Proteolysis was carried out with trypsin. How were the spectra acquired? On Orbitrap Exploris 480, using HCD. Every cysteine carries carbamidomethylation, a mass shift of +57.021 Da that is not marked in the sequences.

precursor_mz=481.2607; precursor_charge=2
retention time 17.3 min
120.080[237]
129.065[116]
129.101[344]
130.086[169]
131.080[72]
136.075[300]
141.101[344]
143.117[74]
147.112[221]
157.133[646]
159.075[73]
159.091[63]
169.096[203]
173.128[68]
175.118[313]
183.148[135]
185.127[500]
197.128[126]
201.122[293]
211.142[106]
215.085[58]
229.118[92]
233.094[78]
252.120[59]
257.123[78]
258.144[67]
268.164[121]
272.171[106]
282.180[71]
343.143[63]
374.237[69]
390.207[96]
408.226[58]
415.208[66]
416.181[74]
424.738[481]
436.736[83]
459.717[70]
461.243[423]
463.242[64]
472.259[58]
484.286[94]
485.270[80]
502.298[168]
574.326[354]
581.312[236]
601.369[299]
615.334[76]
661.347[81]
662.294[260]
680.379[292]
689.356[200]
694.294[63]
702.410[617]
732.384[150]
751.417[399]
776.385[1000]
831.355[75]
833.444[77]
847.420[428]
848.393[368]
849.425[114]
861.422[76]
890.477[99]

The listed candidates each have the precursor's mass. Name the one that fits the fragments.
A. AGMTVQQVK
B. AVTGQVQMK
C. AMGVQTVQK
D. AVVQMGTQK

Option A, AGMTVQQVK.

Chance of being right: 0.99
Fragment assignments:
y1: 147.112
y3: 374.237
y4: 502.298
y5: 601.369
y6: 702.410
y7: 833.444
y8: 890.477
b2: 129.065
y1-18: 129.101
y1-17: 130.086
y4-18: 484.286
y4-17: 485.270
y7-18^2: 408.226
y8-18^2: 436.736
b4-18: 343.143
precursor-18^2: 472.259